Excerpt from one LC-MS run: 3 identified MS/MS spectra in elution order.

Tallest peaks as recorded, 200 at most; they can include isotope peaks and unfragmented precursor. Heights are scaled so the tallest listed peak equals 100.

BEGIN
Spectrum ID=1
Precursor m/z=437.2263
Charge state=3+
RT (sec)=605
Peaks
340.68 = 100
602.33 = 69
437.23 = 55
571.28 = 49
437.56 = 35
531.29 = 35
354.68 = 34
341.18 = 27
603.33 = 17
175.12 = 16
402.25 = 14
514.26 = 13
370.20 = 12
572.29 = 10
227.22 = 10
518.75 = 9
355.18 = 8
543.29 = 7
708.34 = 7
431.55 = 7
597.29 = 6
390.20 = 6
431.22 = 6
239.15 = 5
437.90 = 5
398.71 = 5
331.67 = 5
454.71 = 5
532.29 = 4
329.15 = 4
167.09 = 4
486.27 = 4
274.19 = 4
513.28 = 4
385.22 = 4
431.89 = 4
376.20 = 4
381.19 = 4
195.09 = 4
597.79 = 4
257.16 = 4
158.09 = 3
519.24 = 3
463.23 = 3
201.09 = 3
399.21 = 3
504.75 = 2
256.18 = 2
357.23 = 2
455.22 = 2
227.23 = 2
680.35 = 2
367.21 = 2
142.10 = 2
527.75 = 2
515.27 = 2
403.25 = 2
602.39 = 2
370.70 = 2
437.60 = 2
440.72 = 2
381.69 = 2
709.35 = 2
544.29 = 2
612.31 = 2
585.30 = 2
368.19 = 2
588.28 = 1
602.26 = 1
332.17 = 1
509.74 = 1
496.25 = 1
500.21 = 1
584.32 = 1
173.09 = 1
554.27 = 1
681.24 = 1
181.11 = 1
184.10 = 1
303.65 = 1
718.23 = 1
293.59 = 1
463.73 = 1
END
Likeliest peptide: VREEGHAEQVR (0.99)
Calculated mass: 1308.6535 Da
Share of listed intensity explained: 75%
Backbone bonds with an ion: 9 of 10
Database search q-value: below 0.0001
Protein match: Golgin subfamily B member 1 isoform X1 (golgb1, A0A8M2BC86)
Protein positions: 170-180
Precursor neutral mass: 1308.657 Da
Order not shown by the fragments: V1-R2
What each peak is: y1 at 175.12, y2 at 274.19, y3 at 402.25, y4 at 531.29, y5 at 602.33, y6²⁺ at 370.20, y7²⁺ at 398.71, y8²⁺ at 463.23, y9²⁺ at 527.75, b2 at 256.18, b3 at 385.22, b4 at 514.26, b5 at 571.28, b6 at 708.34, b6²⁺ at 354.68, b7²⁺ at 390.20, b8²⁺ at 454.71, b9²⁺ at 518.75, y1-NH3 at 158.09, y2-NH3 at 257.16, y4-H2O at 513.28, y5-H2O at 584.32, y5-NH3 at 585.30, y10-NH3²⁺ at 597.29, b2-NH3 at 239.15, b3-H2O at 367.21, b3-NH3 at 368.19, b4-H2O at 496.25, b7-H2O²⁺ at 381.19, b9-H2O²⁺ at 509.74, a3 at 357.23, a4 at 486.27, a5 at 543.29, a6 at 680.35, p-H2O³⁺ at 431.22, p-NH3³⁺ at 431.55, p³⁺ at 437.23, internal-GH-CO at 167.09, internal-AE-CO at 173.09, internal-GH at 195.09, internal-AE at 201.09, internal-AEQ at 329.15, b6²⁺+i at 355.18, y6²⁺+i at 370.70, b7-H2O²⁺+i at 381.69, y7²⁺+i at 399.21, y3+i at 403.25, p-NH3³⁺+i at 431.89, p³⁺+i at 437.56, p³⁺+2i at 437.90, b8²⁺+i at 455.22, y8²⁺+i at 463.73, b4+i at 515.27, b9²⁺+i at 519.24, y4+i at 532.29, a5+i at 544.29, b5+i at 572.29, y10-NH3²⁺+i at 597.79, y5+i at 603.33, b6+i at 709.35

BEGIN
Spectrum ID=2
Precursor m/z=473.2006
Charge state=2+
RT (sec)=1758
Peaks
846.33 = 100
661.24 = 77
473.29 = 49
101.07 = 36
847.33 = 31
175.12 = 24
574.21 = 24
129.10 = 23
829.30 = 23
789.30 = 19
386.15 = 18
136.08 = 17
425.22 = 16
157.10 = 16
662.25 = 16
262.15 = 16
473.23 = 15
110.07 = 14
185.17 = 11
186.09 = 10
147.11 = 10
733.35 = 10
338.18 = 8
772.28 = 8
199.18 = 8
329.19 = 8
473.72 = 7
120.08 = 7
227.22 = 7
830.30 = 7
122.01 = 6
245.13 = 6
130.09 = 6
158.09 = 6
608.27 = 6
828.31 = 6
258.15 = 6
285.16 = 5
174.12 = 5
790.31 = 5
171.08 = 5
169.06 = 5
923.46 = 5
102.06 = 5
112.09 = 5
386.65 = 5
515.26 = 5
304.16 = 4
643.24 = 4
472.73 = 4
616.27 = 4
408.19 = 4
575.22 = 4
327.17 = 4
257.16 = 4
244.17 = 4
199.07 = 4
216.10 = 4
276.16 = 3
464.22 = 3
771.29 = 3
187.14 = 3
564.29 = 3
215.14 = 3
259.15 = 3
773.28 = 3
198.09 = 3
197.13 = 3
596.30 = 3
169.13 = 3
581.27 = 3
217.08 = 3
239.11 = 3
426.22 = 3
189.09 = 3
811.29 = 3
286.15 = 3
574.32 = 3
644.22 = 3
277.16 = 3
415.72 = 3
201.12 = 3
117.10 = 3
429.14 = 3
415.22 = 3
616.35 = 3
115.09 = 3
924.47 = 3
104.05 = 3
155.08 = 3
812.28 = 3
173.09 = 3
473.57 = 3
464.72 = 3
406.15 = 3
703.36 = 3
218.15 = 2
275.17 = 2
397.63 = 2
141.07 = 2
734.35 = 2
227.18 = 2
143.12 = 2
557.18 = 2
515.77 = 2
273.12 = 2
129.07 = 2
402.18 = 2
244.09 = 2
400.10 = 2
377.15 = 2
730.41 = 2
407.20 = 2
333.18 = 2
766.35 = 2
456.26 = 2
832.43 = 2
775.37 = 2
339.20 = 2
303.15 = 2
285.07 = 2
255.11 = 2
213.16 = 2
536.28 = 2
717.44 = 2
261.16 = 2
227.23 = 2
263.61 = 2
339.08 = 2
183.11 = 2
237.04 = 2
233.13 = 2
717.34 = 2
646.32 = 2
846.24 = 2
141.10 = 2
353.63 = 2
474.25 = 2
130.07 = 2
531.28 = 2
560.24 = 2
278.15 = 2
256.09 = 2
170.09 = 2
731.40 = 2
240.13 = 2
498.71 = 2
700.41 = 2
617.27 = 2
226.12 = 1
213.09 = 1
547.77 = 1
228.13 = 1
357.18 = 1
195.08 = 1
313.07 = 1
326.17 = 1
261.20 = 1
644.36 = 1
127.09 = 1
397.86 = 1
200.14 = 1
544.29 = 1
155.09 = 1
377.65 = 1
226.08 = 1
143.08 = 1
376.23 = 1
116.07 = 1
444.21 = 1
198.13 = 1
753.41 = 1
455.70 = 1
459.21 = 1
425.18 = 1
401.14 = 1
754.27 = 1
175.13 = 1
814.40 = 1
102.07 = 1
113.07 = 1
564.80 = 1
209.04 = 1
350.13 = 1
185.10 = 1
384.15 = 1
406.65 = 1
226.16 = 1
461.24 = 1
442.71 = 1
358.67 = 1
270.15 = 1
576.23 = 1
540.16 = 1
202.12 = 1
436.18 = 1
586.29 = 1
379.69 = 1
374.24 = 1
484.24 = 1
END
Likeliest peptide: VGQSC[+45.9877]YSR (0.90)
Protein match: Caprin-2 (caprin2, Q5RJ80)
Protein positions: 663-670
Precursor neutral mass: 944.387 Da
What each peak is: y1 at 175.12, y2 at 262.15, y3 at 425.22, y4 at 574.21, y5 at 661.24, y6 at 789.30, y7 at 846.33, b2 at 157.10, b3 at 285.16, y1-NH3 at 158.09, y2-NH3 at 245.13, y3-H2O at 407.20, y3-NH3 at 408.19, y4-NH3 at 557.18, y5-H2O at 643.24, y5-NH3 at 644.22, y6-NH3 at 772.28, y6-H2O²⁺ at 386.15, y7-H2O at 828.31, y7-NH3 at 829.30, a2 at 129.10, a3 at 257.16, internal-GQ at 186.09, internal-QS-H2O at 198.09, internal-SC[+45.9877]-CO at 209.04, internal-QS at 216.10, internal-SC[+45.9877] at 237.04, internal-GQS-H2O at 255.11, internal-GQS at 273.12, internal-C[+45.9877]Y-CO at 285.07, internal-C[+45.9877]Y at 313.07, internal-SC[+45.9877]Y at 400.10, imm(Q) at 101.07, imm(R-NH3) at 112.09, imm(Y) at 136.08, imm(Q)+i at 102.07, y6-H2O²⁺+i at 386.65, y3+i at 426.22, y4+i at 575.22, y5+i at 662.25, y6-NH3+i at 773.28, y6+i at 790.31, y7-NH3+i at 830.30, y7+i at 847.33

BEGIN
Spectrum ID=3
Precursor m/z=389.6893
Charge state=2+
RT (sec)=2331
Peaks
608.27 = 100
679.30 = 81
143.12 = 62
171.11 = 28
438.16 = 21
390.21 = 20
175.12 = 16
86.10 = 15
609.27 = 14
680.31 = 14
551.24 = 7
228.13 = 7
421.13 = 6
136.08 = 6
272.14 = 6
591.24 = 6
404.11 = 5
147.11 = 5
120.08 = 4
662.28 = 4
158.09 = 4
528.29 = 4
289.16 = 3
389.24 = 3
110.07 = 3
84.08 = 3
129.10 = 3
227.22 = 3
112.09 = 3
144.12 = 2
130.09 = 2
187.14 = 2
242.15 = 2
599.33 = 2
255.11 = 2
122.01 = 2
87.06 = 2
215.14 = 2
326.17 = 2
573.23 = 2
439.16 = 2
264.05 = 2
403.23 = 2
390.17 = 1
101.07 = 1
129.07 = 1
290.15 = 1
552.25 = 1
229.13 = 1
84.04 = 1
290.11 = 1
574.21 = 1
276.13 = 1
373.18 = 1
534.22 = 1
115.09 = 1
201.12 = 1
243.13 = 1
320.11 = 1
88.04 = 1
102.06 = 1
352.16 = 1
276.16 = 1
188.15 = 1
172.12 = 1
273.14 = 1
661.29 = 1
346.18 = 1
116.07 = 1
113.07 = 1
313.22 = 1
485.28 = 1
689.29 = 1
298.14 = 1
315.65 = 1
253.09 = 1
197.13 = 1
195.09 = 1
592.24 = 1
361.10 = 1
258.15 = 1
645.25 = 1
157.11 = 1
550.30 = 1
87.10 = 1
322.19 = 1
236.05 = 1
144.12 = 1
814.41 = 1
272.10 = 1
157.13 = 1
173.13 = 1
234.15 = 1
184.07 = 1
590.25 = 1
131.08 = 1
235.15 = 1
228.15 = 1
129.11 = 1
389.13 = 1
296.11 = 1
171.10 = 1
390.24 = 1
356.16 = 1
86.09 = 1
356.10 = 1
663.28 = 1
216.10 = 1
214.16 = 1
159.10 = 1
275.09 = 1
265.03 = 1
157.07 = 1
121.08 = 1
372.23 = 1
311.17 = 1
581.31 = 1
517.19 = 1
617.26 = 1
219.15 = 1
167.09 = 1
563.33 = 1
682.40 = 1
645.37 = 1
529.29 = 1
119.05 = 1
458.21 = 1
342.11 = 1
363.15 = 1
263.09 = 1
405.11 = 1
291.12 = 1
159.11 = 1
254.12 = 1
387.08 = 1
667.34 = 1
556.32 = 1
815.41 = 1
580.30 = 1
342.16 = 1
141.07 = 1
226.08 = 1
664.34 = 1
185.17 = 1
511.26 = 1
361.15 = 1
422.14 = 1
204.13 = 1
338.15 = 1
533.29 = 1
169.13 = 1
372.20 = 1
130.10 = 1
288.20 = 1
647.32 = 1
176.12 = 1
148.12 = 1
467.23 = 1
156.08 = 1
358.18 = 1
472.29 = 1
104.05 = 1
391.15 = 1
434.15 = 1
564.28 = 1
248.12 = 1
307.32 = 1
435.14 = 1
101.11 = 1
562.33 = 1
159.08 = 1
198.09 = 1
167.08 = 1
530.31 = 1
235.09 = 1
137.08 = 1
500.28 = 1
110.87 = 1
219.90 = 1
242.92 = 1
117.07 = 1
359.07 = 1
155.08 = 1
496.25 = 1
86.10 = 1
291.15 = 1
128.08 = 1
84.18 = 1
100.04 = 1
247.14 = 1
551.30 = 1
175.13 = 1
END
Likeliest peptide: VAGLC[+45.9877]NR (0.90)
Precursor neutral mass: 777.364 Da
What each peak is: y1 at 175.12, y2 at 289.16, y3 at 438.16, y4 at 551.24, y4²⁺ at 276.13, y5 at 608.27, y6 at 679.30, b2 at 171.11, b3 at 228.13, y1-H2O at 157.11, y1-NH3 at 158.09, y2-NH3 at 272.14, y3-NH3 at 421.13, y4-NH3 at 534.22, y5-NH3 at 591.24, y6-NH3 at 662.28, a2 at 143.12, internal-AG-CO at 101.07, internal-AG at 129.07, internal-LC[+45.9877]-CO at 235.09, internal-C[+45.9877]N-CO at 236.05, internal-AGL at 242.15, internal-LC[+45.9877] at 263.09, internal-C[+45.9877]N at 264.05, internal-GLC[+45.9877] at 320.11, internal-AGLC[+45.9877] at 391.15, internal-GLC[+45.9877]N at 434.15, imm(L/I) at 86.10, imm(N) at 87.06, imm(R-NH3) at 112.09, imm(R) at 129.11, imm(L/I)+i at 87.10, a2+i at 144.12, b2+i at 172.12, y1+i at 176.12, y3-NH3+i at 422.14, y3+i at 439.16, y4+i at 552.25, y5-NH3+i at 592.24, y5+i at 609.27, y6-NH3+i at 663.28, y6+i at 680.31

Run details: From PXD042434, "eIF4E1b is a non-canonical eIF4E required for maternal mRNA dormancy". The biological source of the sample is Danio rerio. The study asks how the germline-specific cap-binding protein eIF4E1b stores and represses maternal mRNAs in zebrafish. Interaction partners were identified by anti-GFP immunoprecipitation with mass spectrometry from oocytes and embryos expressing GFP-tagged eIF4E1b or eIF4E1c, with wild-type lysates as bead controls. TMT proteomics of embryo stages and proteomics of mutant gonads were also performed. Anti-GFP agarose immunoprecipitation from oocyte or embryo lysates, on-bead tryptic digestion; nanoLC (PepMap C18, 120 min gradient) on Orbitrap Exploris 480 or Orbitrap Eclipse with FAIMS, data-dependent acquisition. The enzyme used for digestion was trypsin. Spectra were acquired by HCD fragmentation.